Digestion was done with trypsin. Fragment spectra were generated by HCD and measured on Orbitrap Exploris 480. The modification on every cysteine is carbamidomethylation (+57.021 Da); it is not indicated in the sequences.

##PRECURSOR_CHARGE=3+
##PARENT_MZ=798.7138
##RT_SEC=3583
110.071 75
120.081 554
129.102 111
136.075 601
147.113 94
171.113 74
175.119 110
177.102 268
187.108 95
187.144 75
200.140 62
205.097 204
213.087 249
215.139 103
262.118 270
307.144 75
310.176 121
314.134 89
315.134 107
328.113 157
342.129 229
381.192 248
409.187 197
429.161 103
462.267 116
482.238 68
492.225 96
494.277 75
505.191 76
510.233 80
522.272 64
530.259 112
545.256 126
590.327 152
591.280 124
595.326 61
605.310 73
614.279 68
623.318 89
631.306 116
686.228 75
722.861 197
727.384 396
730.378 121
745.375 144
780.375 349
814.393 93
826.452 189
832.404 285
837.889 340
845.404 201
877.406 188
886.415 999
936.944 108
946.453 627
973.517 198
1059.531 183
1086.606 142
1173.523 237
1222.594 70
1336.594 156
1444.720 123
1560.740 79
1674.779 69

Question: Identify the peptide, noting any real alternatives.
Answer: GFGFITPDDGGEDLFVHQSSIR, probability 99%

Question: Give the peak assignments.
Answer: 886.415 [y16^2+]; 120.081 [imm F]; 727.384 [y6]; 780.375 [y14^2+]; 837.889 [y15^2+]; 262.118 [b3]; 177.102 [a2]; 213.087 [internal PD]; 381.192 [a4]; 205.097 [b2]; 973.517 [y8]; 722.861 [y13^2+]; 409.187 [b4]; 826.452 [y7]; 877.406 [y16-H2O^2+]; 328.113 [internal PDD]; 590.327 [y5]; 1086.606 [y9]; 1444.720 [y13]; 462.267 [y4]; 175.119 [y1]; 936.944 [y17^2+]; 215.139 [internal IT]; 429.161 [internal TPDD]; 314.134 [internal TPD]; 623.318 [b6]; 187.144 [internal IT-CO]; 110.071 [imm H]; 494.277 [a5]; 605.310 [b6-H2O]; 1674.779 [y15]; 522.272 [b5]; 595.326 [a6]

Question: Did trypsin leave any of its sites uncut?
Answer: It has none.

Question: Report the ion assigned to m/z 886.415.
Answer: m/z 886.415 is labelled y16^2+, which refers to the last 16 residues (PDDGGEDLFVHQSSIR), charge 2+.